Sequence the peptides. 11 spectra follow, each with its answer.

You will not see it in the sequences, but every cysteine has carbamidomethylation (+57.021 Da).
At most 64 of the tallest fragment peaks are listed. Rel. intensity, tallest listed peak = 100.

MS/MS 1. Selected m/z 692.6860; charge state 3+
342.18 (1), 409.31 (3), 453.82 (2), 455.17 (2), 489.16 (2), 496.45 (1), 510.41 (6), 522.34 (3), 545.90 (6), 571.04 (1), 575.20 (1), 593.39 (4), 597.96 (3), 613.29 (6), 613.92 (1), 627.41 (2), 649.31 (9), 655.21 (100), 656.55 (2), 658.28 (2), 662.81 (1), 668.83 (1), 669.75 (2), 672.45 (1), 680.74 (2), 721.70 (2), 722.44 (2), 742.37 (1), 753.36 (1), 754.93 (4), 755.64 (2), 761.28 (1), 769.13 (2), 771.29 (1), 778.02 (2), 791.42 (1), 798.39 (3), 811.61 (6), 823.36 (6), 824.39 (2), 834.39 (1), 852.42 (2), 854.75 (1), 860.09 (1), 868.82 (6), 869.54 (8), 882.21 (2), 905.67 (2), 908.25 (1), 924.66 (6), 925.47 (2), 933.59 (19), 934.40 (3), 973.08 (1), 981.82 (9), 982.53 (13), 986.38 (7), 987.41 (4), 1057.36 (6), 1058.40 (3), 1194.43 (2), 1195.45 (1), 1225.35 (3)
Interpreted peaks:
| m/z | ion |
|---|---|
| 409.31 | y3 |
| 522.34 | y4 |
| 593.39 | y5 |
| 722.44 | y6 |
| 823.36 | y7 |
| 986.38 | y8 |
| 1057.36 | y9 |
| 597.96 | y10++ |
| 754.93 | y13++ |
| 811.61 | y14++ |
| 868.82 | y15++ |
| 933.59 | y16++ |
| 981.82 | y17++ |
| 655.21 | y17+++ |
| 455.17 | b4 |
| 510.41 | b9++ |
| 545.90 | b10++ |
| 778.02 | b14++ |
| 649.31 | y17-H2O+++ or y17-NH3+++ |
| 824.39 | y7 13C |
| 987.41 | y8 13C |
| 1058.40 | y9 13C |
Putative IDs:
1. IPEDLTNVHAYTEALFSR (99%)
Modified residues: none
Chemical formula: C93H142N24O30
Precursor neutral mass: 2075.036 Da

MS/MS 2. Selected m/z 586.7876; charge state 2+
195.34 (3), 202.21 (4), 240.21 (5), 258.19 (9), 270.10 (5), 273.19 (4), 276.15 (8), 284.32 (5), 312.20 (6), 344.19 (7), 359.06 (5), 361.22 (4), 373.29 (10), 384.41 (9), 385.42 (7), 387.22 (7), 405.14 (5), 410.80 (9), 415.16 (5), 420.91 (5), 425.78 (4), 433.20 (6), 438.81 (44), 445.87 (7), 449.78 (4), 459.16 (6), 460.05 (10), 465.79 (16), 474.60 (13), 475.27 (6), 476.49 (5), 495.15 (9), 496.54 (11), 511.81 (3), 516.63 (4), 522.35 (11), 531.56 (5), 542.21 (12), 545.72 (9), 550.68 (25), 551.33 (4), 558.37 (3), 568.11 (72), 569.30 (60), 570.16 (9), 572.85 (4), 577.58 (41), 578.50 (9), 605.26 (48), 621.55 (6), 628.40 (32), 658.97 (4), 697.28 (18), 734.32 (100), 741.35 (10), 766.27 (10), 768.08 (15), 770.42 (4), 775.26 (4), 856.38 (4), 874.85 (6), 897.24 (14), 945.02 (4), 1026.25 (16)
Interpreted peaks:
| m/z | ion |
|---|---|
| 276.15 | y2 |
| 405.14 | y3 |
| 605.26 | y5 |
| 734.32 | y6 |
| 474.60 | y8++ |
| 438.81 | b4 |
| 568.11 | b5 |
| 697.28 | b6 |
| 768.08 | b7 |
| 897.24 | b8 |
| 1026.25 | b9 |
| 459.16 | y4-NH3 |
| 465.79 | y8-H2O++ |
| 522.35 | y9-H2O++ |
| 577.58 | parent-H2O++ |
Putative IDs:
1. [Gln->pyro-Glu]-QLTLEEAEEK (99%)
Modified residues: cyclisation to pyroglutamate on the N-terminus
Chemical formula: C50H81N11O21
Precursor neutral mass: 1171.561 Da

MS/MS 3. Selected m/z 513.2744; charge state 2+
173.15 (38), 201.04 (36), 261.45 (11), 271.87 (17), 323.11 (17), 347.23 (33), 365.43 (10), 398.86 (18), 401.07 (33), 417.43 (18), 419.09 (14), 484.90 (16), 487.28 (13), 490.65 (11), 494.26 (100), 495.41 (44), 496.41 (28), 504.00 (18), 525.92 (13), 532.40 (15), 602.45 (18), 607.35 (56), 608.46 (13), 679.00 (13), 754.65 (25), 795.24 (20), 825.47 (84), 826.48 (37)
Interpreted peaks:
| m/z | ion |
|---|---|
| 347.23 | y3 |
| 494.26 | y4 |
| 607.35 | y5 |
| 754.65 | y6 |
| 825.47 | y7 |
| 201.04 | b2 |
| 419.09 | b4 |
| 532.40 | b5 |
| 173.15 | a2 |
| 495.41 | y4 13C |
| 608.46 | y5 13C |
| 826.48 | y7 13C |
Putative IDs:
1. SIAFLFDGR (99%)
Modified residues: none
Chemical formula: C48H72N12O13
Precursor neutral mass: 1024.534 Da

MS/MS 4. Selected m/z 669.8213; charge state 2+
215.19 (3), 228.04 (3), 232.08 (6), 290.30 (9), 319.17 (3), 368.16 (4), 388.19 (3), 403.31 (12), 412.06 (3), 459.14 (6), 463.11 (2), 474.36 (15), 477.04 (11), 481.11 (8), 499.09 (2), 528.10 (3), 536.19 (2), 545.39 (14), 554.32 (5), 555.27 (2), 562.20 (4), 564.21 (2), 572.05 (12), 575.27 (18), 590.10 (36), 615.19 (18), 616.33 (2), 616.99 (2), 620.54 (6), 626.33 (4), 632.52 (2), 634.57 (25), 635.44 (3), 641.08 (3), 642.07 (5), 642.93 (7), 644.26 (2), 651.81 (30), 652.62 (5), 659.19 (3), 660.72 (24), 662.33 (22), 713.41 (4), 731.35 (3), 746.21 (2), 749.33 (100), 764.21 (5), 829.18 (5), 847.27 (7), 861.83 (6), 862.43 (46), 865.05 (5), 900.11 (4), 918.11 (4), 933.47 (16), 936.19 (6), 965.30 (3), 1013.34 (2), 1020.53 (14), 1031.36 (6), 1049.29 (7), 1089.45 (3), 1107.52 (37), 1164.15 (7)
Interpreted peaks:
| m/z | ion |
|---|---|
| 290.30 | y2 |
| 403.31 | y3 |
| 474.36 | y4 |
| 575.27 | y5 |
| 662.33 | y6 |
| 749.33 | y7 |
| 862.43 | y8 |
| 933.47 | y9 |
| 1020.53 | y10 |
| 1107.52 | y11 |
| 554.32 | y11++ |
| 634.57 | y12++ |
| 232.08 | b2 |
| 319.17 | b3 |
| 477.04 | b5 |
| 590.10 | b6 |
| 764.21 | b8 |
| 644.26 | y6-H2O |
| 731.35 | y7-H2O |
| 1089.45 | y11-H2O |
| 545.39 | y11-H2O++ |
| 388.19 | b4-H2O |
| 459.14 | b5-H2O |
| 659.19 | b7-H2O |
| 746.21 | b8-H2O |
| 847.27 | b9-H2O |
| 1031.36 | b11-H2O |
| 562.20 | a6 |
| 660.72 | parent-H2O++ |
Putative IDs:
1. ACSSAISSTAIDR (99%)
Modified residues: only the fixed ones
Chemical formula: C52H91N17O22S
Precursor neutral mass: 1337.628 Da

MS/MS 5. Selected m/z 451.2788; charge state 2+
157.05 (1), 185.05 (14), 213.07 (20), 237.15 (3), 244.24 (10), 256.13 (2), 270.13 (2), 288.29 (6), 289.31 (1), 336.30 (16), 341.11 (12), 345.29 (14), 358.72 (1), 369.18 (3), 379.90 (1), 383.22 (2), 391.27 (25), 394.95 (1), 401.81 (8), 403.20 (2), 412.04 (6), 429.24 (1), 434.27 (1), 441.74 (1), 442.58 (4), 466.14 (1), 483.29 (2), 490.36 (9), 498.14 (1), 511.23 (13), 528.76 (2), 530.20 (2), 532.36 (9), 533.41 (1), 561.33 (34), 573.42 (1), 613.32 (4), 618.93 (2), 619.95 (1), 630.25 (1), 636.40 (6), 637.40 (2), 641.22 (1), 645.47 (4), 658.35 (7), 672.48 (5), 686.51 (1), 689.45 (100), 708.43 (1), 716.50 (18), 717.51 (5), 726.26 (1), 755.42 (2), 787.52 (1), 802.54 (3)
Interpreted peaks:
| m/z | ion |
|---|---|
| 244.24 | y2 |
| 391.27 | y3 |
| 490.36 | y4 |
| 561.33 | y5 |
| 689.45 | y6 |
| 345.29 | y6++ |
| 802.54 | y7 |
| 401.81 | y7++ |
| 213.07 | b2 |
| 341.11 | b3 |
| 511.23 | b5 |
| 658.35 | b6 |
| 755.42 | b7 |
| 672.48 | y6-NH3 |
| 185.05 | a2 |
Putative IDs:
1. VLQAVFPK (99%)
Modified residues: none
Chemical formula: C44H72N10O10
Precursor neutral mass: 900.543 Da

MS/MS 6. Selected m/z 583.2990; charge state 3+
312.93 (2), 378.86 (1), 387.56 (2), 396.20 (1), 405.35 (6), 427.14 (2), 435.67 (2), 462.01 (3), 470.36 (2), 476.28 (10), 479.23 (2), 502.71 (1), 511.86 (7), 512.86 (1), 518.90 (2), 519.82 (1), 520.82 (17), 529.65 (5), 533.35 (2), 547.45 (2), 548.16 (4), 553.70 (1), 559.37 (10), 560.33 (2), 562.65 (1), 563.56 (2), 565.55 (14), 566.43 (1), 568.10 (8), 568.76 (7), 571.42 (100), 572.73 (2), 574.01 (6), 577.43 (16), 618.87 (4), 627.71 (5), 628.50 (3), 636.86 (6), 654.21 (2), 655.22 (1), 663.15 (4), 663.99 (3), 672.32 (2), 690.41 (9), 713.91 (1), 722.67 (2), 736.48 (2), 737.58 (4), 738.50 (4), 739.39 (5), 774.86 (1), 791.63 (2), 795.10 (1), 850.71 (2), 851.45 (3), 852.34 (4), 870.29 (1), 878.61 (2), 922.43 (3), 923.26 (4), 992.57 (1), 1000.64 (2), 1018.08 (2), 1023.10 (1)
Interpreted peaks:
| m/z | ion |
|---|---|
| 405.35 | y3 |
| 476.28 | y4 |
| 690.41 | y6 |
| 791.63 | y7 |
| 618.87 | y11++ |
| 636.86 | b11++ |
| 559.37 | y5-H2O |
| 739.39 | b6-NH3 |
| 520.82 | b9-H2O++ |
Putative IDs:
1. QFVHMLNSTLTATER (99%)
Modified residues: none
Chemical formula: C75H122N22O24S
Precursor neutral mass: 1746.875 Da

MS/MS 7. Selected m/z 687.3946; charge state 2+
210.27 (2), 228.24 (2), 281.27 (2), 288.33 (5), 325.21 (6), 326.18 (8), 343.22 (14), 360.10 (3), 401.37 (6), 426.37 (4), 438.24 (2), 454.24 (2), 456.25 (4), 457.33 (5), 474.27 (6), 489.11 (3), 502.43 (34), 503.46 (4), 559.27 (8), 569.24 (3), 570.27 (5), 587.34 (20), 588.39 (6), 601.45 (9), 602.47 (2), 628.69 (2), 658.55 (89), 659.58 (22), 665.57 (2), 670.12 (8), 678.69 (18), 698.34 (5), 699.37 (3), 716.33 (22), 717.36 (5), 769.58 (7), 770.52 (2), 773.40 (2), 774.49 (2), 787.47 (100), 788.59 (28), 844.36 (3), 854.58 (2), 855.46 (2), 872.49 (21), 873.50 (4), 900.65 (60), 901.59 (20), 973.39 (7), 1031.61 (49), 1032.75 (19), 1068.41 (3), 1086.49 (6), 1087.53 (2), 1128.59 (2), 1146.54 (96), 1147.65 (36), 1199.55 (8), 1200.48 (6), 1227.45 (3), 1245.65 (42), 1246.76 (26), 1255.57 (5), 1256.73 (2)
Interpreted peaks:
| m/z | ion |
|---|---|
| 288.33 | y2 |
| 401.37 | y3 |
| 502.43 | y4 |
| 601.45 | y5 |
| 658.55 | y6 |
| 787.47 | y7 |
| 900.65 | y8 |
| 1031.61 | y9 |
| 1146.54 | y10 |
| 1245.65 | y11 |
| 228.24 | b2 |
| 343.22 | b3 |
| 474.27 | b4 |
| 587.34 | b5 |
| 716.33 | b6 |
| 773.40 | b7 |
| 872.49 | b8 |
| 973.39 | b9 |
| 1086.49 | b10 |
| 1199.55 | b11 |
| 769.58 | y7-H2O |
| 1128.59 | y10-H2O |
| 210.27 | b2-H2O |
| 325.21 | b3-H2O |
| 326.18 | b3-NH3 |
| 456.25 | b4-H2O |
| 457.33 | b4-NH3 |
| 569.24 | b5-H2O |
| 570.27 | b5-NH3 |
| 698.34 | b6-H2O |
| 854.58 | b8-H2O |
| 855.46 | b8-NH3 |
| 559.27 | a5 |
| 678.69 | parent-H2O++ |
| 503.46 | y4 13C |
| 588.39 | b5 13C |
| 602.47 | y5 13C |
| 659.58 | y6 13C |
| 717.36 | b6 13C |
| 788.59 | y7 13C |
| 873.50 | b8 13C |
| 901.59 | y8 13C |
| 1032.75 | y9 13C |
| 1087.53 | b10 13C |
| 1147.65 | y10 13C |
| 1200.48 | b11 13C |
| 1246.76 | y11 13C |
Putative IDs:
1. KVDMLEGVTILR (99%)
Modified residues: none
Chemical formula: C60H108N16O18S
Precursor neutral mass: 1372.775 Da

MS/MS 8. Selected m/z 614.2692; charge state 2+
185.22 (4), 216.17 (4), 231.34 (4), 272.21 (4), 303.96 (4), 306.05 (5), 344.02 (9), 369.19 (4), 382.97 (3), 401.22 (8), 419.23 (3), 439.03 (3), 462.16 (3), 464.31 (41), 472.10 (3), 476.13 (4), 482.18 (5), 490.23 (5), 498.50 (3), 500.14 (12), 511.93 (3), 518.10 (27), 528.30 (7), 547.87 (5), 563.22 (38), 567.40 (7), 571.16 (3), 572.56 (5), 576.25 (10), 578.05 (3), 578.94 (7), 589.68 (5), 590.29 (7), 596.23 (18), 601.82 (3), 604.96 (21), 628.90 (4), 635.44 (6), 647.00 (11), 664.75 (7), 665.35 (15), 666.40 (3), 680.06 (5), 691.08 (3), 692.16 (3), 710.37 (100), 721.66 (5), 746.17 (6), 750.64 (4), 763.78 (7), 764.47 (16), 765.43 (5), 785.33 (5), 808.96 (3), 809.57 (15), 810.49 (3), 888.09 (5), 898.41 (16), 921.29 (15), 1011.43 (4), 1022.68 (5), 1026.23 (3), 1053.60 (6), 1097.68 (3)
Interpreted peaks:
| m/z | ion |
|---|---|
| 464.31 | y3 |
| 563.22 | y4 |
| 710.37 | y5 |
| 809.57 | y6 |
| 419.23 | b4 |
| 665.35 | b6 |
| 764.47 | b7 |
| 272.21 | b3-H2O |
| 401.22 | b4-H2O |
| 500.14 | b5-H2O |
| 666.40 | b6 13C |
| 765.43 | b7 13C |
| 810.49 | y6 13C |
Putative IDs:
1. SSDEVFVCER (99%)
Modified residues: only the fixed ones
Chemical formula: C50H78N14O20S
Precursor neutral mass: 1226.524 Da

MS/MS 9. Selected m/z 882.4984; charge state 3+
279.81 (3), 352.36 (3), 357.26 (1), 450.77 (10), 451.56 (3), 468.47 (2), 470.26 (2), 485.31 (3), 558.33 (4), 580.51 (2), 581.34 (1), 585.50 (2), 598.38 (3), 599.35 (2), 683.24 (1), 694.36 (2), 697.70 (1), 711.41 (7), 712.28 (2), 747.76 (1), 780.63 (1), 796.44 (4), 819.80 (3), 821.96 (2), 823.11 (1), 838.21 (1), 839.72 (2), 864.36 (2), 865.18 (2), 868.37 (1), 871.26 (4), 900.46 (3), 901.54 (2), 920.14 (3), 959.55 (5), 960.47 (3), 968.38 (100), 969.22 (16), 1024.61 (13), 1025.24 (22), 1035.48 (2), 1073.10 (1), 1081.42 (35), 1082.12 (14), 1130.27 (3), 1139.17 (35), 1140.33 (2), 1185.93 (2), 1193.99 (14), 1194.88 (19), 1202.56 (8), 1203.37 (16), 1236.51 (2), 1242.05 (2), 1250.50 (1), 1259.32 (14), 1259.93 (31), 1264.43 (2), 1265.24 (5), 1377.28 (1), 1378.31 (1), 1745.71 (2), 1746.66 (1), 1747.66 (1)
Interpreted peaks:
| m/z | ion |
|---|---|
| 558.33 | y4 |
| 279.81 | y4++ |
| 900.46 | y7 |
| 450.77 | y7++ |
| 585.50 | y10++ |
| 819.80 | y14++ |
| 968.38 | y17++ |
| 1024.61 | y18++ |
| 1081.42 | y19++ |
| 1202.56 | y21++ |
| 1259.32 | y22++ |
| 485.31 | b4 |
| 598.38 | b5 |
| 711.41 | b6 |
| 352.36 | b3-H2O |
| 580.51 | b5-H2O |
| 694.36 | b6-NH3 |
| 1193.99 | y21-H2O++ or y21-NH3++ |
| 712.28 | b6 13C |
Putative IDs:
1. KLQDLLPSIINQLGPDNLDNLRR (90%)
Modified residues: none
Chemical formula: C115H197N35O36
Precursor neutral mass: 2644.473 Da

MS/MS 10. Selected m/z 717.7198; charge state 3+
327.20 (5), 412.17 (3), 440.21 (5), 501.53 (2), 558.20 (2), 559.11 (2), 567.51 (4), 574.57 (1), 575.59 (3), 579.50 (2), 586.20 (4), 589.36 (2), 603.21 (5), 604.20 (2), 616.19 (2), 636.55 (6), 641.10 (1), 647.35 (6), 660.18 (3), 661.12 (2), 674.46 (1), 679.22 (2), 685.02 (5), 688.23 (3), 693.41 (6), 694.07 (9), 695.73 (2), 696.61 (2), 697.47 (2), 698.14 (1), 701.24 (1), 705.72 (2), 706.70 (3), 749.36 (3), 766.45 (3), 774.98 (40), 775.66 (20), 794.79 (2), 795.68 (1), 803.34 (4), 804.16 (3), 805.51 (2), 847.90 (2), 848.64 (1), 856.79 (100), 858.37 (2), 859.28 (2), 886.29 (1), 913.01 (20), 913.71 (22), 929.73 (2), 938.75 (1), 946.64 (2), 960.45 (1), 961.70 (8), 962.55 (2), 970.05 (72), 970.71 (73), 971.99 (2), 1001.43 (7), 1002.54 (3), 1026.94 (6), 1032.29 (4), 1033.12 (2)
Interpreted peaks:
| m/z | ion |
|---|---|
| 805.51 | y7 |
| 1001.43 | y9 |
| 636.55 | y11++ |
| 693.41 | y12++ |
| 774.98 | y13++ |
| 856.79 | y14++ |
| 913.01 | y15++ |
| 970.05 | y16++ |
| 327.20 | b3 |
| 440.21 | b4 |
| 603.21 | b5 |
| 586.20 | b5-NH3 |
| 749.36 | b6-NH3 |
| 604.20 | b5 13C |
| 1002.54 | y9 13C |
Putative IDs:
1. VLNLYYNNRPVTDLSELK (99%)
Modified residues: none
Chemical formula: C97H155N25O30
Precursor neutral mass: 2150.138 Da

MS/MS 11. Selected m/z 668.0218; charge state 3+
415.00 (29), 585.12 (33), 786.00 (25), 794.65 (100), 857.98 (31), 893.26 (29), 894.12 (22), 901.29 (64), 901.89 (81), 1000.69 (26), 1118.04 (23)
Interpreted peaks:
| m/z | ion |
|---|---|
| 1000.69 | y9 |
| 794.65 | y14++ |
| 901.89 | y16++ |
| 415.00 | b4 |
| 857.98 | b16++ |
| 893.26 | y16-NH3++ |
Putative IDs:
1. SLDVPFETLDVLANEALR (90%)
Modified residues: none
Chemical formula: C89H144N22O30
Precursor neutral mass: 2001.044 Da

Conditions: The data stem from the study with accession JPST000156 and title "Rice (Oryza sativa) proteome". The sample is from Oryza sativa. Shotgun proteogenomics of undifferentiated cultured rice cells to build a proteome database that maps peptides to the rice genome and finds novel gene features. Tryptic digests were analysed unfractionated or after strong cation exchange or isoelectric focusing fractionation. Cleaved with trypsin. Instrument | LTQ Orbitrap. MS2 resolution: low (0.5 m/z tolerance).